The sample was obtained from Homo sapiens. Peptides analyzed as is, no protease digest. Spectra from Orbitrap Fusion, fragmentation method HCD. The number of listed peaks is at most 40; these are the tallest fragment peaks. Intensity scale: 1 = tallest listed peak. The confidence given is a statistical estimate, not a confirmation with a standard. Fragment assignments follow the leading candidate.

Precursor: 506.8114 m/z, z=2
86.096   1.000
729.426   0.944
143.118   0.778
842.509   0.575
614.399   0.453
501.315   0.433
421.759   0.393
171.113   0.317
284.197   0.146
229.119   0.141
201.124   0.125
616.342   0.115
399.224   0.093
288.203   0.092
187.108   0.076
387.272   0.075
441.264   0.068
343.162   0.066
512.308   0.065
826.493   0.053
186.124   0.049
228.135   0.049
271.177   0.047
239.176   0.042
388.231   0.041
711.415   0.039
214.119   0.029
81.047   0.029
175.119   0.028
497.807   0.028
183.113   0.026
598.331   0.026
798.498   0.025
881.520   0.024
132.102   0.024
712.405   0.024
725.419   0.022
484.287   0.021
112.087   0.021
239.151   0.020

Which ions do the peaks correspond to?
132.10 = y1 +L; 288.20 = y2 +R; 387.27 = y3 +V; 501.32 = y4 +N; 614.40 = y5 +I; 729.43 = y6 +D; 842.51 = y7 +I; 421.76 = y7^2; 171.11 = b2 +GI; 284.20 = b3 +I; 399.22 = b4 +D; 512.31 = b5 +I; 725.42 = b7 +NV; 881.52 = b8 +R; 441.26 = b8^2; 271.18 = y2-NH3; 484.29 = y4-NH3; 711.42 = y6-H2O; 712.41 = y6-NH3; 143.12 = a2; 497.81 = parent-H2O^2; 186.12 = int(NV-CO); 201.12 = int(ID-CO); 214.12 = int(NV); 228.14 = int(IN); 229.12 = int(ID); 343.16 = int(DIN); 86.10 = imm. L/I; 112.09 = imm. R-NH3

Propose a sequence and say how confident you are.
GIIDINVRL (confident)

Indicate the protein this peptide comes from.
Lariat debranching enzyme (DBR1, Q9UK59), residues 375 to 383.

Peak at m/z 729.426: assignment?
m/z 729.426 is labelled y6, which refers to the last 6 residues (DINVRL), charge 1+.

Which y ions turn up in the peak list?
y1, y2, y3, y4, y5, y6 and y7.